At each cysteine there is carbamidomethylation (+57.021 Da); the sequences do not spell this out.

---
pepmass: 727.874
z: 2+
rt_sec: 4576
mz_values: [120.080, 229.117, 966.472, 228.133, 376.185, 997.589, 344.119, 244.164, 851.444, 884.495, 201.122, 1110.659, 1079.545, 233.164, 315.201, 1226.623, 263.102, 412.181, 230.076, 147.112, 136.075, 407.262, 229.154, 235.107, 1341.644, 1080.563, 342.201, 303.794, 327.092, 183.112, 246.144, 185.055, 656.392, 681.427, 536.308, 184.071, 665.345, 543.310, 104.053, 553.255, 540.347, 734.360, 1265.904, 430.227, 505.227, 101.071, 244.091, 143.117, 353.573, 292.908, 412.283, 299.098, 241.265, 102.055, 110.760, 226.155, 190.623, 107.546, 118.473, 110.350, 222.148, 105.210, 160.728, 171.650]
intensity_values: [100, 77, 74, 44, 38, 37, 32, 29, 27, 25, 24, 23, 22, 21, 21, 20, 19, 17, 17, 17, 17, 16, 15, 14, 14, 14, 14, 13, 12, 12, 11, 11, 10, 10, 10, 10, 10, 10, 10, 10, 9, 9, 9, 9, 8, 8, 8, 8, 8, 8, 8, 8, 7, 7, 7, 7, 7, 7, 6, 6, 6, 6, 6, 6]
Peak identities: y1 +K 147.112, y3 +FI 407.262, y4 +E 536.308, y5 +E 665.345, y7 +SV 851.444, y8 +D 966.472, y9 +L 1079.545, y10 +F 1226.623, y11 +D 1341.644, b2 +ID 229.117, b3 +F 376.185, a2 201.122, internal-DF-CO 235.107, internal-DF 263.102, internal-VEEF 505.227, imm(E) 102.055, imm(F) 120.080
Assignment: IDFLDSVEEFIK (0.99)
Calculated mass: 1453.7341 Da; Share of listed intensity explained: 45%; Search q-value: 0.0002; From protein: G protein-coupled receptor kinase (LOC116288429, A0A6P8H432); Observed mass: 1453.733 Da; Termini: one end was not made by the enzyme; Residues whose order the peaks leave open: S6-V7, F10-I11

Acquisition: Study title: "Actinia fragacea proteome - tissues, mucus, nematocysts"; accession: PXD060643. Sample source (organism): Actinia fragacea. Conditions of this sample: extract: SDT buffer protein extract, trypsin digest. Proteolytic enzyme: trypsin. Measurements were performed with Q Exactive HF as the instrument.